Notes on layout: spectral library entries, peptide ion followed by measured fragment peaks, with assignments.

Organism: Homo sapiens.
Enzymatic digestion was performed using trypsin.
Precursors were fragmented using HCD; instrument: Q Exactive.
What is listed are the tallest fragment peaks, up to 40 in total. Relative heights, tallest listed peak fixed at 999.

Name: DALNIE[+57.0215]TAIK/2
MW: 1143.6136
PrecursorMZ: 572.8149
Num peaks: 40
100.112 103
103.039 114
110.071 87
113.060 183
120.081 189
129.102 359 y1-H2O
130.086 241 y1-NH3
133.086 190
136.076 346
140.144 114
141.066 150
143.118 649
147.113 550 y1
155.070 116
157.133 111
159.077 999 a2
173.128 220
175.119 91
183.113 133
187.071 933 b2
200.139 229 int(LN-CO)
201.124 127
214.119 108
228.134 381 int(LN)
260.197 150 y2
272.160 98 a3
279.135 147
300.156 309 b3
306.182 156
331.234 169 y3
376.187 224
414.196 154 b4
432.283 228 y4
528.351 138
537.163 86
554.193 86
618.348 391 y5
731.431 353 y6
845.473 682 y7
958.549 163 y8
Estimated probability: 90%

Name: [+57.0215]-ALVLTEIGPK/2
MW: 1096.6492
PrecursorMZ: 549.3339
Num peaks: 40
101.071 351 a1
110.071 16
120.081 29
127.087 15 int(GP-CO)
129.102 53 y1-H2O
130.086 17 y1-NH3
133.086 153
140.143 15
141.139 16
143.118 14
147.113 23 y1
155.082 18 int(GP)
169.134 94
177.113 32
185.165 43 int(LV-CO)
197.129 67
213.160 36 int(LV)
214.155 999 a2
226.155 23 y2-H2O
231.098 14 int(TE)
242.150 341 b2
244.166 74 y2
283.177 15 y3-H2O
296.197 21
301.187 201 y3
326.172 19 int(LTE-H2O)
341.218 55 b3
344.182 19 int(LTE)
414.271 91 y4
425.240 15
443.250 24 int(VLTE)
486.123 34
504.134 39
514.120 14
532.126 26
543.314 34 y5
644.363 112 y6
757.446 211 y7
856.515 385 y8
969.601 43 y9
Estimated probability: 85%